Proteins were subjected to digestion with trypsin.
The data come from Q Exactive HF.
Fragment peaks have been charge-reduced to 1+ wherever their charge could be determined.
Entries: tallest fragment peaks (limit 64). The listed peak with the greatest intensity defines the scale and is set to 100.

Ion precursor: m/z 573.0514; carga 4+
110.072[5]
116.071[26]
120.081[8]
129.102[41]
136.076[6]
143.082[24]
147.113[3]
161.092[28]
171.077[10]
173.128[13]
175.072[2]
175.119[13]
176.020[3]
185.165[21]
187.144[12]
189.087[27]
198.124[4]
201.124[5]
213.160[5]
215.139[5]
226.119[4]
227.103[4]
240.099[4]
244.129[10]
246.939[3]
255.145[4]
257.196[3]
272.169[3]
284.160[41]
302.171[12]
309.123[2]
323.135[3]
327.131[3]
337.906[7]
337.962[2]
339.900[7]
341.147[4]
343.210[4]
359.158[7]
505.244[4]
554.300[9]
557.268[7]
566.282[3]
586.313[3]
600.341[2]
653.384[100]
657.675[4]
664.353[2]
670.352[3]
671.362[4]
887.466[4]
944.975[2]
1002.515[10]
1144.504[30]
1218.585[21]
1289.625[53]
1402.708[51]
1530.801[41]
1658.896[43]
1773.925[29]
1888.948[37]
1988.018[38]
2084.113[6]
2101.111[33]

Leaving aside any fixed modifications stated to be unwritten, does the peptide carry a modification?
Yes (deamidation on N6).

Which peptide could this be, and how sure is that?
STLVDN(deam)KKIASESFDGPRPAR (0.95)

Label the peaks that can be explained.
imm F (120.081) | a2 (161.092) | b2-H2O (171.077) | y1 (175.119) | int LV-CO (185.165) | int TL-CO (187.144) | b2 (189.087) | int LV (213.160) | int TL (215.139) | int N(deam)K (244.129) | int KK (257.196) | b3-H2O (284.160) | b3 (302.171) | y3 (343.210) | int DN(deam)K (359.158) | y10 2+ (566.282) | y6 (653.384) | y17 2+ (944.975) | y9 (1002.515) | y11 (1218.585) | y12 (1289.625) | y13 (1402.708) | y14 (1530.801) | y15 (1658.896) | y16 (1773.925) | y17 (1888.948) | y18 (1988.018) | y19 (2101.111)

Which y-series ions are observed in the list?
y1, y3, y6, y9, y10, y11, y12, y13, y14, y15, y16, y17, y18 and y19.